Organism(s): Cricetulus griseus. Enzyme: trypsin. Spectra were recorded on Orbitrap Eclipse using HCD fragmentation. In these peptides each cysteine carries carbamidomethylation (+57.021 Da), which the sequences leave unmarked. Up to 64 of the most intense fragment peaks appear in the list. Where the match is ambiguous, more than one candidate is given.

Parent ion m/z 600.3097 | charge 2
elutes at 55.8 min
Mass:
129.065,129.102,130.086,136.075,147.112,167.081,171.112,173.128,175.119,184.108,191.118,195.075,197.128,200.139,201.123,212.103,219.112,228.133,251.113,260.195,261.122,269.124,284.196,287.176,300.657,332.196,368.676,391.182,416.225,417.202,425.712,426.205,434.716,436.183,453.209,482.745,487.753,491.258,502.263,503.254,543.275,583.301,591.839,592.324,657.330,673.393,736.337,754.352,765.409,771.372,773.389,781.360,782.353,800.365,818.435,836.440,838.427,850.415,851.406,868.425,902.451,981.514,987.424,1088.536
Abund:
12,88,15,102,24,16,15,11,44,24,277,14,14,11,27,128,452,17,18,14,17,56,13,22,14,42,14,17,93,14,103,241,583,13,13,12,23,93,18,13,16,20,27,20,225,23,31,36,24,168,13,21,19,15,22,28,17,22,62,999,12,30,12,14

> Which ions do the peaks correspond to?
868.425 = y(9); 434.716 = y(9)^2; 219.112 = b(2); 191.118 = a(2); 426.205 = y(9)-NH3^2; 657.330 = y(7); 771.372 = y(8); 212.103 = int(PN); 425.712 = y(9)-H2O^2; 491.258 = y(10)^2; 416.225 = y(4); 851.406 = y(9)-NH3; 269.124 = int(PNG); 175.119 = y(1); 332.196 = b(3); 754.352 = y(8)-NH3; 981.514 = y(10); 184.108 = int(PN-CO); 850.415 = y(9)-H2O; 300.657 = y(6)^2; 503.254 = y(5); 453.209 = int(PNGPS); 482.745 = y(10)-NH3^2

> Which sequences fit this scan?
AFIPNGPSPGSR (confidence 0.99)